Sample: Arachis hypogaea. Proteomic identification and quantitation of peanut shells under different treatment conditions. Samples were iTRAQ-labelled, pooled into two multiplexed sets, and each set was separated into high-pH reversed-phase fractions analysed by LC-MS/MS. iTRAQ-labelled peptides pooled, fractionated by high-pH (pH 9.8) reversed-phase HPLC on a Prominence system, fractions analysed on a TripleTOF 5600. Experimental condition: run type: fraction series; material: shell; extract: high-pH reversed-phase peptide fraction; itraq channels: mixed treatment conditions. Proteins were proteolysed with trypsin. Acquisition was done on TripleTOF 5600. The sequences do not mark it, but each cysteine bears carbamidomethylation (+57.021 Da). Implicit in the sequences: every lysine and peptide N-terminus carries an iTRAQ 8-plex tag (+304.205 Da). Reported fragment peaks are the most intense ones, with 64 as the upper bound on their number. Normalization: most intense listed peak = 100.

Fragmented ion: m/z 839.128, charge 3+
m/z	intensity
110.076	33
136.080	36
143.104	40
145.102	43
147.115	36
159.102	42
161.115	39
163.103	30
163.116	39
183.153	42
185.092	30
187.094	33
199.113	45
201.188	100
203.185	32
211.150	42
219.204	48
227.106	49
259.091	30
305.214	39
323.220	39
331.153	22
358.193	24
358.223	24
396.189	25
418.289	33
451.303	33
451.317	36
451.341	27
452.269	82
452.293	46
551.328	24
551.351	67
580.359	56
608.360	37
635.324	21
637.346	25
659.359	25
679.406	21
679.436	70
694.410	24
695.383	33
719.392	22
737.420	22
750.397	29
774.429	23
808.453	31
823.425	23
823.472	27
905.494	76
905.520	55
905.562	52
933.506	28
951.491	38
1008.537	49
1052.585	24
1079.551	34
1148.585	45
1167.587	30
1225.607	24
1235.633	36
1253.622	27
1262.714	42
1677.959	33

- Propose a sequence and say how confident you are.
  FVGSQQGASSPLFPEVEK (99%)

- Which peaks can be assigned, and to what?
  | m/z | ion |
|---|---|
| 305.214 | whole tag |
| 451.317 | y1+ |
| 551.351 | b2+ |
| 580.359 | y2+ |
| 608.360 | b3+ |
| 679.436 | y3+ |
| 774.429 | y12-NH3++ |
| 823.472 | b5+ |
| 905.520 | y5+ |
| 933.506 | b6-H2O+ |
| 1008.537 | b7+ |
| 1052.585 | y6+ |
| 1148.585 | b9-H2O+ |
| 1235.633 | b10-H2O+ |
| 1253.622 | b10+ |
| 1262.714 | y8+ |

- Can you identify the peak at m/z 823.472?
  It is b5+ at m/z 823.472: the first 5 residues (FVGSQ), charge 1+.

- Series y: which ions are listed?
  y1, y2, y3, y5, y6 and y8.